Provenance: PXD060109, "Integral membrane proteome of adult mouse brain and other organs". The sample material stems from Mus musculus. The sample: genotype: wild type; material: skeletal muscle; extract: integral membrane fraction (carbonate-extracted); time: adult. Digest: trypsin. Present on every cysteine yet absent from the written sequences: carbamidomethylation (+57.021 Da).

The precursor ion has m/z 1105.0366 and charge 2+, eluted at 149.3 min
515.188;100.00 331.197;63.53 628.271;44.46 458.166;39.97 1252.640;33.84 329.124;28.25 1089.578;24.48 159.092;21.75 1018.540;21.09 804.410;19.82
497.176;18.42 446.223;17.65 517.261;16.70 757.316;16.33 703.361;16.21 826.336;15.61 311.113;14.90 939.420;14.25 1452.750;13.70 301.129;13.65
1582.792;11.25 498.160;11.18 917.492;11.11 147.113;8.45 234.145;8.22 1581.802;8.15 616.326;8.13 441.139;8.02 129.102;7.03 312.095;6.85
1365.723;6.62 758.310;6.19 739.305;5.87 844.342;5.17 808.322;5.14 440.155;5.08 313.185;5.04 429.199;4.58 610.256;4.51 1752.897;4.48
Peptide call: (fo)-NWEGLESLYATLTSVADPSK [80%]
Precursor neutral mass: 2208.059 Da
Fragment ions: y1-H2O 129.10, y1 147.11, Imm-W 159.09, y2 234.15, a2 301.13, b2-H2O 311.11, b2-NH3 312.10, y3-H2O 313.19, b2 329.12, y3 331.20, y4-NH3 429.20, b3-H2O 440.16, b3-NH3 441.14, y4 446.22, b3 458.17, b4-H2O 497.18, b4-NH3 498.16, b4 515.19, y5 517.26, b5-H2O 610.26, y6 616.33, b5 628.27, y7 703.36, b6-H2O 739.31, b6 757.32, y8 804.41, b7-H2O 826.34, b7 844.34, y9 917.49, b8-H2O 939.42, y10 1018.54, y11 1089.58, y12 1252.64, y13 1365.72, y14 1452.75, y15 1581.80, y15 isotope 1582.79